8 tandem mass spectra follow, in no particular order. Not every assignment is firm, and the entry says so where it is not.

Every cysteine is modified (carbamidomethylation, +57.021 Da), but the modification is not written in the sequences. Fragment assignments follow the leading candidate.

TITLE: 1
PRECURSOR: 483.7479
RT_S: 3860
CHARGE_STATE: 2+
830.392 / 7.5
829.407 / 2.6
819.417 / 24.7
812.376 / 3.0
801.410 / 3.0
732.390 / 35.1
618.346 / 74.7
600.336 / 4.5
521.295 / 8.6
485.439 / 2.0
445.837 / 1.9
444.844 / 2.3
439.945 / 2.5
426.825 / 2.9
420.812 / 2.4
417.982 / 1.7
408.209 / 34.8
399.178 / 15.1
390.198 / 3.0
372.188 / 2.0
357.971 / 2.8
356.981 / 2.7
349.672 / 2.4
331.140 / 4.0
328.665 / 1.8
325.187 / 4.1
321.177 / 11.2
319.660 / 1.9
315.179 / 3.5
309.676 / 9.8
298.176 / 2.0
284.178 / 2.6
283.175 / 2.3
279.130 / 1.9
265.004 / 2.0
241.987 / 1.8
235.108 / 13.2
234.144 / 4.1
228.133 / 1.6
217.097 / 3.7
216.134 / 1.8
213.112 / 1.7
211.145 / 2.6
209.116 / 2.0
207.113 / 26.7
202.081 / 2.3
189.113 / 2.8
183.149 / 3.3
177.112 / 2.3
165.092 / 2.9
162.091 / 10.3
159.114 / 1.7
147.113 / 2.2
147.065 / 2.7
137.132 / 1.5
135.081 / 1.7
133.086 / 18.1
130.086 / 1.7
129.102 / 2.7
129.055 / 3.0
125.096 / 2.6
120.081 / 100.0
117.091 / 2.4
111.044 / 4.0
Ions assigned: [(147.113, "y1 +K"), (234.144, "y2 +S"), (321.177, "y3 +S"), (408.209, "y4 +S"), (521.295, "y5 +I"), (618.346, "y6 +P"), (309.676, "y6(2+)"), (732.390, "y7 +N"), (819.417, "y8 +S"), (235.108, "b2 +FS"), (129.102, "y1-H2O"), (130.086, "y1-NH3"), (216.134, "y2-H2O"), (390.198, "y4-H2O"), (600.336, "y6-H2O"), (801.410, "y8-H2O"), (217.097, "b2-H2O"), (331.140, "b3-H2O"), (207.113, "a2"), (183.149, "int. PI-CO"), (202.081, "int. SN"), (211.145, "int. PI"), (298.176, "int. PIS"), (325.187, "int. NPI"), (120.081, "immonium F")]
Best candidate: FSNPISSSK
Est. probability: 0.99
Other candidates: -
Bonds covered: 8 of 8

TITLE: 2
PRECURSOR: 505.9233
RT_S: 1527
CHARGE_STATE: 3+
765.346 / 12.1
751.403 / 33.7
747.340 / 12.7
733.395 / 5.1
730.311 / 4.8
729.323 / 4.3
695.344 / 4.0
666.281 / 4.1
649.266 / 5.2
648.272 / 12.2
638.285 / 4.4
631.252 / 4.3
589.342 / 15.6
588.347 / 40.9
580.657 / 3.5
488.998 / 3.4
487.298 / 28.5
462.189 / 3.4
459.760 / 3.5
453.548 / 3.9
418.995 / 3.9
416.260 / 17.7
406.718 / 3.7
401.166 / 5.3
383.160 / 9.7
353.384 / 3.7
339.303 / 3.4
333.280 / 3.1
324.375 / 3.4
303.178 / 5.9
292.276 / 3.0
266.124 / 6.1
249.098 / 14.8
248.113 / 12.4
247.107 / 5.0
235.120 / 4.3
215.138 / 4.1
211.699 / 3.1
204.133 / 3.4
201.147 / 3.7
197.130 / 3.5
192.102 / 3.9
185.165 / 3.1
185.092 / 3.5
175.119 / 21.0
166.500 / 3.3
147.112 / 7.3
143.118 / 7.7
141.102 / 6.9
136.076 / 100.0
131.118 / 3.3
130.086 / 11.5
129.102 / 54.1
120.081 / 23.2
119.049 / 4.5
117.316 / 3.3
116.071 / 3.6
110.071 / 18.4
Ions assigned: [(175.119, "y1 +R"), (303.178, "y2 +Q"), (416.260, "y3 +L"), (487.298, "y4 +A"), (588.347, "y5 +T"), (751.403, "y6 +Y"), (266.124, "b2 +QH"), (666.281, "b6"), (765.346, "b7 +V"), (733.395, "y6-H2O"), (248.113, "b2-H2O"), (249.098, "b2-NH3"), (648.272, "b6-H2O"), (649.266, "b6-NH3"), (747.340, "b7-H2O"), (638.285, "a6"), (185.092, "int. PS"), (235.120, "int. HP"), (401.166, "int. PSES"), (110.071, "immonium H"), (136.076, "immonium Y")]
Best candidate: QHPSESVYTALQR
Est. probability: 0.99
Other candidates: -
Bonds covered: 8 of 12

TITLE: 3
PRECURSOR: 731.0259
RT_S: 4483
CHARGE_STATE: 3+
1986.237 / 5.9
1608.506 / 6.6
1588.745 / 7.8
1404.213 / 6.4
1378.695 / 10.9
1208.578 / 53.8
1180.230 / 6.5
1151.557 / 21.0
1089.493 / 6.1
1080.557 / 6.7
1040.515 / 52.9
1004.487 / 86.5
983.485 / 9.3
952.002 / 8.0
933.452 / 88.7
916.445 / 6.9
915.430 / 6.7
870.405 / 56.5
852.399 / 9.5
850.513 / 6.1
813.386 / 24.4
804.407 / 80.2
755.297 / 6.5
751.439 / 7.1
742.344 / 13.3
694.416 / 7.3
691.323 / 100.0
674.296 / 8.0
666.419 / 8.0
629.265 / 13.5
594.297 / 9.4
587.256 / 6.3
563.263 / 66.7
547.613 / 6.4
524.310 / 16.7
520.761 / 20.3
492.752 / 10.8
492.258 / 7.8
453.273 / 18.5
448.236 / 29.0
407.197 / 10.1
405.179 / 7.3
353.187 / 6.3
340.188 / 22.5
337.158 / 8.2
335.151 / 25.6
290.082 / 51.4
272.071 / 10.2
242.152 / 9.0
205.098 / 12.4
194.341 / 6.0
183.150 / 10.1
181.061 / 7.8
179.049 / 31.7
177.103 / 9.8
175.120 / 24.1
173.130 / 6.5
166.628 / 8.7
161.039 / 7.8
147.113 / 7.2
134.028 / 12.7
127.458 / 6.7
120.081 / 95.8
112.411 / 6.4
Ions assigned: [(175.120, "y1 +R"), (335.151, "y2 +C"), (448.236, "y3 +L"), (563.263, "y4 +D"), (691.323, "y5 +Q"), (804.407, "y6 +L"), (933.452, "y7 +E"), (1004.487, "y8 +A"), (1151.557, "y9 +F"), (1208.578, "y10 +G"), (1378.695, "y12 +GL"), (290.082, "b2 +CQ[+0.9840]"), (629.265, "b5 +PLE"), (742.344, "b6 +L"), (813.386, "b7 +A"), (870.405, "b8 +G"), (983.485, "b9 +L"), (1040.515, "b10 +G"), (674.296, "y5-NH3"), (337.158, "y5-H2O(2+)"), (272.071, "b2-H2O"), (852.399, "b8-H2O"), (177.103, "int. GF-CO"), (205.098, "int. GF"), (242.152, "int. LQ"), (340.188, "int. Q[+0.9840]PL"), (405.179, "int. GFAE"), (453.273, "int. PLEL"), (524.310, "int. PLELA"), (120.081, "immonium F")]
Best candidate: CQ[+0.9840]PLELAGLGFAELQDLCR
Est. probability: 0.99
Other candidates: -
Bonds covered: 15 of 18

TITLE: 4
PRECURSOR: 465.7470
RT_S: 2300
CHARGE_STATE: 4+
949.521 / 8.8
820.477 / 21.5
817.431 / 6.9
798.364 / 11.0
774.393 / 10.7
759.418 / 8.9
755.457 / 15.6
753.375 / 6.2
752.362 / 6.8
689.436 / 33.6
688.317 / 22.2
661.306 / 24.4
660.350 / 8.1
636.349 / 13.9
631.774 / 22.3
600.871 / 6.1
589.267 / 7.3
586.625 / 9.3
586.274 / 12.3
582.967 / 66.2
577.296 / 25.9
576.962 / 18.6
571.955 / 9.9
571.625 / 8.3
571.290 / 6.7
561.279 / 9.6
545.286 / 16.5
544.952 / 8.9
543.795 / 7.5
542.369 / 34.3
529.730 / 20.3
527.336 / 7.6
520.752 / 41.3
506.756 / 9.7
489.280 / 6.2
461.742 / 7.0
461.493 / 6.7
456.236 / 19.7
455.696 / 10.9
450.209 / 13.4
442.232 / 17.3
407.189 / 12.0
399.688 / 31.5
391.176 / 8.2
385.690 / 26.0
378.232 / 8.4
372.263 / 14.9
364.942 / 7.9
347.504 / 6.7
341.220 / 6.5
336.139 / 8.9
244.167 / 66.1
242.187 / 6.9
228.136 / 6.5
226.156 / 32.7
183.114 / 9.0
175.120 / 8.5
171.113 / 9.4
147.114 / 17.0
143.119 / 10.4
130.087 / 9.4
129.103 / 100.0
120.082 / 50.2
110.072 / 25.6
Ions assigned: [(147.114, "y1 +K"), (244.167, "y2 +P"), (372.263, "y3 +K"), (542.369, "y5 +GL"), (689.436, "y6 +F"), (820.477, "y7 +M"), (949.521, "y8 +E"), (543.795, "y9(2+) +H"), (544.952, "y13(3+)"), (582.967, "y14(3+) +N"), (228.136, "b2 +IN"), (774.393, "b6"), (520.752, "b8(2+) +HE"), (347.504, "b8(3+)"), (586.274, "b9(2+) +M"), (688.317, "b11(2+) +FG"), (571.955, "b14(3+) +LKP"), (129.103, "y1-H2O"), (130.087, "y1-NH3"), (226.156, "y2-H2O"), (461.493, "precursor-NH3(4+)"), (143.119, "int. GL-CO"), (171.113, "int. GL"), (242.187, "int. LK"), (336.139, "int. MFG"), (110.072, "immonium H"), (120.082, "immonium F"), (461.742, "precursor-NH3(4+)+i"), (545.286, "y13(3+)+i")]
Best candidate: INQRFDHEMFGLKPK
Est. probability: 0.99
Other candidates: -
Bonds covered: 11 of 14

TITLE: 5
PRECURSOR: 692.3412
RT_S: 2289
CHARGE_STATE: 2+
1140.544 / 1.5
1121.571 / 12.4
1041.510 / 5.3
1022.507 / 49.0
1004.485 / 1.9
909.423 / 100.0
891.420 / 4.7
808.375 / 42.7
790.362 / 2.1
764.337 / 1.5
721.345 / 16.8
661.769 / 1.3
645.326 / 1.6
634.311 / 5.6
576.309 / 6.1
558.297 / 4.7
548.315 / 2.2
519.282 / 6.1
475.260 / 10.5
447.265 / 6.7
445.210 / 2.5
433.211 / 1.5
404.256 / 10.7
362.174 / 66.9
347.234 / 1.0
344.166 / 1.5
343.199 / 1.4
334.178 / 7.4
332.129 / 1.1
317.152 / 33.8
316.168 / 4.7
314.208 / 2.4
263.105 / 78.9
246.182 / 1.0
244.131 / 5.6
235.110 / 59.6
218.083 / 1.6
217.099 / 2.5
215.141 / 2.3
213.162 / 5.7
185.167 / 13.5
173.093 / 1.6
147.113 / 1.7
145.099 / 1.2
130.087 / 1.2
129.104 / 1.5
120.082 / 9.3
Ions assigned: [(147.113, "y1 +K"), (246.182, "y2 +V"), (347.234, "y3 +T"), (404.256, "y4 +G"), (519.282, "y5 +D"), (634.311, "y6 +D"), (721.345, "y7 +S"), (808.375, "y8 +S"), (909.423, "y9 +T"), (1022.507, "y10 +I"), (1121.571, "y11 +V"), (263.105, "b2 +N[+0.9840]F"), (362.174, "b3 +V"), (475.260, "b4 +I"), (576.309, "b5 +T"), (129.104, "y1-H2O"), (130.087, "y1-NH3"), (790.362, "y8-H2O"), (891.420, "y9-H2O"), (344.166, "b3-H2O"), (558.297, "b5-H2O"), (645.326, "b6-H2O"), (235.110, "a2"), (334.178, "a3"), (447.265, "a4"), (548.315, "a5"), (185.167, "int. VI-CO"), (213.162, "int. VI"), (215.141, "int. IT"), (314.208, "int. VIT"), (120.082, "immonium F")]
Best candidate: N[+0.9840]FVITSSDDGTVK
Est. probability: 0.99
Other candidates: -
Bonds covered: 11 of 12

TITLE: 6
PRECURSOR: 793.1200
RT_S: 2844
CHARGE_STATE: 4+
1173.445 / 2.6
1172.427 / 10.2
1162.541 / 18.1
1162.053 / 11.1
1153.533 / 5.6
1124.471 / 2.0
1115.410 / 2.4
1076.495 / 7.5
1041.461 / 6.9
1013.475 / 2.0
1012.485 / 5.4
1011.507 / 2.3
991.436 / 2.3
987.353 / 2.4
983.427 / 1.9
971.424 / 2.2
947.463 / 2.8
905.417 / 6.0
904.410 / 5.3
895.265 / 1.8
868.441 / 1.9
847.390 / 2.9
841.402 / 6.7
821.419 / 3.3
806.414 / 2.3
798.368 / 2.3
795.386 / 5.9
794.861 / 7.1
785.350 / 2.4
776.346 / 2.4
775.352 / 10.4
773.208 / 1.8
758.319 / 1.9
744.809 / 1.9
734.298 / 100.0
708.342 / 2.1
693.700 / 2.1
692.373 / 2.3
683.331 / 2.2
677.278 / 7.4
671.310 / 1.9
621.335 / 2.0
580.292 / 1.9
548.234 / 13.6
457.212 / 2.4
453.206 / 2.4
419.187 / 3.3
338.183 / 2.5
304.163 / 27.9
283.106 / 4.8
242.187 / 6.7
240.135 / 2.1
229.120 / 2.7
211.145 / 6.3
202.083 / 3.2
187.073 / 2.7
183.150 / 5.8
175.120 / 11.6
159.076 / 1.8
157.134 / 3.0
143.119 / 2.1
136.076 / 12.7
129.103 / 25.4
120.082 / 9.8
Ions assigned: [(175.120, "y1 +R"), (304.163, "y2 +E"), (419.187, "y3 +D"), (548.234, "y4 +E"), (677.278, "y5 +E"), (734.298, "y6 +G"), (847.390, "y7 +I"), (904.410, "y8 +G"), (242.187, "b2 +LK"), (947.463, "b16(2+)"), (1076.495, "b18(2+) +EE"), (991.436, "y17-H2O(2+)"), (159.076, "int. GE-CO"), (183.150, "int. PL-CO"), (187.073, "int. GE"), (211.145, "int. PL"), (457.212, "int. PLMD"), (671.310, "int. PLMDVD"), (905.417, "y8+i")]
Best candidate: LKPLMDVDEEIQN[+0.9840]HVMEENGIGEEDER
Est. probability: 0.45
Other candidates: LKPLMDVDEEIQ[+0.9840]NHVMEENGIGEEDER 0.30; LKPLMDVDEEIQNHVMEEN[+0.9840]GIGEEDER 0.15

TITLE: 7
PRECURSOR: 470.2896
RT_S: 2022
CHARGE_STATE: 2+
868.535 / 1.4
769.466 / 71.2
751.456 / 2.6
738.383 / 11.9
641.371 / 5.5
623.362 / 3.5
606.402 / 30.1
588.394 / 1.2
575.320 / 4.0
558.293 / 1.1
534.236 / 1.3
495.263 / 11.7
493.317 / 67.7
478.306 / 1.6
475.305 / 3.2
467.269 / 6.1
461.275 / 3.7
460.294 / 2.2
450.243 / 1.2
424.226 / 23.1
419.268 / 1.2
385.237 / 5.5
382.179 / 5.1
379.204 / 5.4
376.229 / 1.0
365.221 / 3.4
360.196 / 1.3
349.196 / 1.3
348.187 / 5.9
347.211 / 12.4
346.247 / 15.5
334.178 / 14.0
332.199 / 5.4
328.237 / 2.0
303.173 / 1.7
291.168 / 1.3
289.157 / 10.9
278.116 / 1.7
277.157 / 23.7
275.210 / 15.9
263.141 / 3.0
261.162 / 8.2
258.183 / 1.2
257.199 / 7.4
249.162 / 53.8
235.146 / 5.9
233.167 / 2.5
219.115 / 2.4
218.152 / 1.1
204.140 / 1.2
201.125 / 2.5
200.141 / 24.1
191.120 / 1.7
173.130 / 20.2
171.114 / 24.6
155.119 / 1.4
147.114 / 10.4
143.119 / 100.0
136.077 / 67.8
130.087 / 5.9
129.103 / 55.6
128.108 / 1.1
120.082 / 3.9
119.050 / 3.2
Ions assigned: [(147.114, "y1 +K"), (275.210, "y2 +K"), (346.247, "y3 +A"), (493.317, "y4 +F"), (606.402, "y5 +I"), (769.466, "y6 +Y"), (385.237, "y6(2+)"), (868.535, "y7 +V"), (171.114, "b2 +AV"), (334.178, "b3 +Y"), (129.103, "y1-H2O"), (130.087, "y1-NH3"), (257.199, "y2-H2O"), (258.183, "y2-NH3"), (328.237, "y3-H2O"), (475.305, "y4-H2O"), (143.119, "a2"), (191.120, "int. FA-CO"), (200.141, "int. AK"), (219.115, "int. FA"), (233.167, "int. IF-CO"), (235.146, "int. VY-CO"), (249.162, "int. YI-CO"), (261.162, "int. IF"), (263.141, "int. VY"), (277.157, "int. YI"), (332.199, "int. IFA"), (347.211, "int. FAK"), (376.229, "int. VYI"), (424.226, "int. YIF"), (460.294, "int. IFAK"), (495.263, "int. YIFA"), (120.082, "immonium F"), (136.077, "immonium Y")]
Best candidate: AVYIFAKK
Est. probability: 0.99
Other candidates: -
Bonds covered: 7 of 7

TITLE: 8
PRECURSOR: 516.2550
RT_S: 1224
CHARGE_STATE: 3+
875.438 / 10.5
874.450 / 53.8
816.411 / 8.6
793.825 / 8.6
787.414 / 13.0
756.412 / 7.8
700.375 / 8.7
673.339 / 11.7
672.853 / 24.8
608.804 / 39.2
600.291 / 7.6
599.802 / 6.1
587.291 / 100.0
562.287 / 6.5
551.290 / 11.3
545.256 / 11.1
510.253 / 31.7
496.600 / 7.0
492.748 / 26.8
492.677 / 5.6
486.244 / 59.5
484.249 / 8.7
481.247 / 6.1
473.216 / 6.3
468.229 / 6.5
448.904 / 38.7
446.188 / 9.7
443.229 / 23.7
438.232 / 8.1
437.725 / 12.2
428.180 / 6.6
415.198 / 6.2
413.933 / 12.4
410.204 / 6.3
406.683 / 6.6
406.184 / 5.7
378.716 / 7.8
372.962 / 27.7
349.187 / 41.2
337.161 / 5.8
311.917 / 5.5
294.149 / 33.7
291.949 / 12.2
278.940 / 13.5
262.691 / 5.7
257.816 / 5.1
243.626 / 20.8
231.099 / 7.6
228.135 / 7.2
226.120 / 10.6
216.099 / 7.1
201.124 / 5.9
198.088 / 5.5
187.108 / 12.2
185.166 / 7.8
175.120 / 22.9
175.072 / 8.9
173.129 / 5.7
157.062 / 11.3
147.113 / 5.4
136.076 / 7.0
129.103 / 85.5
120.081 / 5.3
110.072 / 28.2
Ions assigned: [(175.120, "y1 +R"), (349.187, "y3 +SS"), (486.244, "y4 +H"), (243.626, "y4(2+)"), (587.291, "y5 +T"), (294.149, "y5(2+)"), (700.375, "y6 +L"), (787.414, "y7 +S"), (874.450, "y8 +S"), (437.725, "y8(2+)"), (551.290, "y10(2+) +VQ"), (608.804, "y11(2+) +D"), (672.853, "y12(2+) +K"), (448.904, "y12(3+)"), (446.188, "b4"), (545.256, "b5 +V"), (337.161, "b6(2+) +Q"), (468.229, "y4-H2O"), (492.748, "y9-H2O(2+)"), (599.802, "y11-H2O(2+)"), (600.291, "y11-NH3(2+)"), (428.180, "b4-H2O"), (415.198, "b8-H2O(2+)"), (175.072, "a2"), (510.253, "precursor-H2O(3+)"), (173.129, "int. SL-CO"), (198.088, "int. QS-H2O"), (201.124, "int. SL"), (216.099, "int. QS"), (228.135, "int. VQ"), (110.072, "immonium H")]
Best candidate: SDKDVQSSLTHSSR
Est. probability: 0.99
Other candidates: -
Bonds covered: 11 of 13

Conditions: organism=Homo sapiens. Protease for the digest: trypsin. MS/MS fragmentation: HCD.